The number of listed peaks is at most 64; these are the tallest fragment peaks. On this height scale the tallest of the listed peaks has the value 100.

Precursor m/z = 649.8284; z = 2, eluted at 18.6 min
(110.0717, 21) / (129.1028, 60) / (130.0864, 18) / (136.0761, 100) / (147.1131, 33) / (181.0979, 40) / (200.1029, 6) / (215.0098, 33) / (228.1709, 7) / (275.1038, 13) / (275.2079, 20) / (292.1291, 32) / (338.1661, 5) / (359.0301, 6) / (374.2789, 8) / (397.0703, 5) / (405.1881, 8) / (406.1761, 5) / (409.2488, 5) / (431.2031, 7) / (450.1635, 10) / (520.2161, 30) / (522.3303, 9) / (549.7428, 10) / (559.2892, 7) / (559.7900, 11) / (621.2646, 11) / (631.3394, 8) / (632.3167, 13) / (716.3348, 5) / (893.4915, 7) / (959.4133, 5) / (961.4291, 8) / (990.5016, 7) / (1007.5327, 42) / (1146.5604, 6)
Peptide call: YQNNQNYVKK 99%
Chemical formula: C57H87N17O18; Monoisotopic mass: 1297.6415 Da; Precursor mass error: +0.6 ppm; Cleavages seen: 6 of 9
Fragment matches:
(110.0717, 21) n/a / (129.1028, 60) y1-H2O / (130.0864, 18) y1-NH3 / (136.0761, 100) imm. Y / (147.1131, 33) y1 / (181.0979, 40) n/a / (200.1029, 6) n/a / (215.0098, 33) n/a / (228.1709, 7) internal VK / (275.1038, 13) b2-NH3 / (275.2079, 20) y2 / (292.1291, 32) b2 / (338.1661, 5) n/a / (359.0301, 6) n/a / (374.2789, 8) y3 / (397.0703, 5) n/a / (405.1881, 8) n/a / (406.1761, 5) b3 / (409.2488, 5) n/a / (431.2031, 7) n/a / (450.1635, 10) n/a / (520.2161, 30) b4 / (522.3303, 9) n/a / (549.7428, 10) n/a / (559.2892, 7) n/a / (559.7900, 11) y9-NH3++ / (621.2646, 11) n/a / (631.3394, 8) n/a / (632.3167, 13) n/a / (716.3348, 5) n/a / (893.4915, 7) y7 / (959.4133, 5) n/a / (961.4291, 8) n/a / (990.5016, 7) y8-NH3 / (1007.5327, 42) y8 / (1146.5604, 6) n/a

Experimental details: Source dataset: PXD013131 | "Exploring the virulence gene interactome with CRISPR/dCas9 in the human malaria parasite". The sample analysed here came from Plasmodium falciparum 3D7. The sample: strain: 3D7. The protease used was trypsin. Note that the data were acquired on Q Exactive HF-X with HCD fragmentation.